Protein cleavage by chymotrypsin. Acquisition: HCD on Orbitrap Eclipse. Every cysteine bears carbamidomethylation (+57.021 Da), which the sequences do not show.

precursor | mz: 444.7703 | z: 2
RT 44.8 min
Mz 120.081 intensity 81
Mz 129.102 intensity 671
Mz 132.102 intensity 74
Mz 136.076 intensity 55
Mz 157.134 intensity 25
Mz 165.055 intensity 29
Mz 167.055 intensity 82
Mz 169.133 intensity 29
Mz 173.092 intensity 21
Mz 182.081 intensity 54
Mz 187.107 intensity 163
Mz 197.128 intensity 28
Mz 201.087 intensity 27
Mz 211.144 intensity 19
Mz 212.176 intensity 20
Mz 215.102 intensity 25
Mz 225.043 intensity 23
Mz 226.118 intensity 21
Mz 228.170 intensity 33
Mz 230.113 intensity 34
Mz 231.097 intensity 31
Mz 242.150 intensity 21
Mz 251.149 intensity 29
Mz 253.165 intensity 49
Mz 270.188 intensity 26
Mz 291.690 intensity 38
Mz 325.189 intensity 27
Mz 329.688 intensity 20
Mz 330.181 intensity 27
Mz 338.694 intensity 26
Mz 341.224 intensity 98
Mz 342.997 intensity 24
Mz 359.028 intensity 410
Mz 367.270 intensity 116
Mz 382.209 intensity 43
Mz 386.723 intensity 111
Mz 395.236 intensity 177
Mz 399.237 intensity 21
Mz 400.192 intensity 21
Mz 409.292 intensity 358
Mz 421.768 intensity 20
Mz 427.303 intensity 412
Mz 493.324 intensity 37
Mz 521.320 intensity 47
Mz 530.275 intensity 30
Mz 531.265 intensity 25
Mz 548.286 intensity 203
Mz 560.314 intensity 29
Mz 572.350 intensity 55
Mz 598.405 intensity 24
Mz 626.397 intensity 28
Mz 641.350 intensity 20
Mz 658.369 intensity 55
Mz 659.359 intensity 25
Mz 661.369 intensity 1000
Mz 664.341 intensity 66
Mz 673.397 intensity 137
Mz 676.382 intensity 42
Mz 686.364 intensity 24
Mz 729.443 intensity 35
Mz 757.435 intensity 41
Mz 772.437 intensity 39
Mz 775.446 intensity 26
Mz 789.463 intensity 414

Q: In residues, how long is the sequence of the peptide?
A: 7 amino acid residues.

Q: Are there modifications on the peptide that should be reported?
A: None to report.

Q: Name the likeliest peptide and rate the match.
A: VKLREML
Probability correct: 0.95

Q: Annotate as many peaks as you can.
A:
y1: 132.102
b2-NH3: 211.144
b2: 228.170
y6-NH3^2: 386.723
y6^2: 395.236
int LRE: 399.237
y4-H2O: 530.275
y4: 548.286
a5: 598.405
b5: 626.397
y5: 661.369
a6: 729.443
b6: 757.435
y6-NH3: 772.437
y6: 789.463